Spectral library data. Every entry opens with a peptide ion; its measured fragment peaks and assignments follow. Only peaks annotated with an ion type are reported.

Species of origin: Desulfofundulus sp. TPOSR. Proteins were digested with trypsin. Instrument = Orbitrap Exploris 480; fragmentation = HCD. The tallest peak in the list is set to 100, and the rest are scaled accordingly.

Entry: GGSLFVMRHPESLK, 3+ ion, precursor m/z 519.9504
```
110.072 (23.6) = Imm-H
120.081 (37.8) = Imm-F
129.103 (62.5) = y1-H2O
130.087 (19.1) = y1-NH3
147.113 (27.6) = y1
202.083 (19.1) = b3
287.168 (16.6) = y5^2
499.266 (15.2) = y8^2
548.805 (30.5) = y9^2
573.326 (16.2) = y5
622.336 (100.0) = y10^2
678.878 (32.9) = y11^2
722.393 (26.9) = y12^2
```
Est. probability: 99%